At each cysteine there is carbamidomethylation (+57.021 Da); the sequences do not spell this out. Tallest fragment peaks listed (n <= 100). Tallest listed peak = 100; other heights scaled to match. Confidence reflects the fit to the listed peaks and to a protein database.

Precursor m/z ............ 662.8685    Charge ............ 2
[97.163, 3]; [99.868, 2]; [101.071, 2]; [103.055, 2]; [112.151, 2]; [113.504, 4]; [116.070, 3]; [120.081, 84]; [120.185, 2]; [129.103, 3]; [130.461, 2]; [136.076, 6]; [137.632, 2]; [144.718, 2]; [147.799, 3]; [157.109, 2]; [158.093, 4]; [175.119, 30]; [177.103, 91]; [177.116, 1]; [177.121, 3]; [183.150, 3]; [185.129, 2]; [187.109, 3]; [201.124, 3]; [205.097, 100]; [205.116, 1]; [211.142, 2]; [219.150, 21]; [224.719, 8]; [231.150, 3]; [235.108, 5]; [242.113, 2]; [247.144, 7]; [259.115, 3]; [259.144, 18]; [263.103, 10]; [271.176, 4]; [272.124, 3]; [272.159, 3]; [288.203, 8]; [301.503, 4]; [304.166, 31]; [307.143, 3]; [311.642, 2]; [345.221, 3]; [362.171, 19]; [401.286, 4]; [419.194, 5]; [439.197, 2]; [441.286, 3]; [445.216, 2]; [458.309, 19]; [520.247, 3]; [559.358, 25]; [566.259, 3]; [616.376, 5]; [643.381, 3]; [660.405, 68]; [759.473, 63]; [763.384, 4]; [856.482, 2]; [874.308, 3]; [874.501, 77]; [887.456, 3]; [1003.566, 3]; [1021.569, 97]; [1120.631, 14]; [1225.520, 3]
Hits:
1. GFVFDVTTGLLR | 0.99
Mods: none | Molecular formula: C62H97N15O17 | Error: +2.8 ppm | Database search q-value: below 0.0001 | Source protein: carbonic anhydrase (OGH68_09140, A0ABY6I4G2) | Position in protein: 164-175 | Observed mass: 1323.722 Da
Annotation:
- Imm-F, 120.081
- y1-H2O, 157.109
- y1-NH3, 158.093
- y1, 175.119
- a2, 177.103
- internal-VT, 201.124
- b2, 205.097
- internal-FV-CO, 219.150
- internal-FD-CO, 235.108
- internal-FV, 247.144
- internal-FD, 263.103
- y2-NH3, 271.176
- internal-TGL, 272.159
- y2, 288.203
- b3, 304.166
- internal-VFD, 362.171
- y3, 401.286
- y4-NH3, 441.286
- y4, 458.309
- y5, 559.358
- b5, 566.259
- y6-NH3, 643.381
- y6, 660.405
- y7, 759.473
- y8-H2O, 856.482
- y8, 874.501
- y9-H2O, 1003.566
- y9, 1021.569
- y10, 1120.631

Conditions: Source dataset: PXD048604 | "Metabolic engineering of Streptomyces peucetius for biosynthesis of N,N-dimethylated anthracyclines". Source organism: Streptomyces peucetius subsp. caesius. Proteins were digested with trypsin. Fragmentation was carried out by HCD, with Q Exactive HF as the instrument.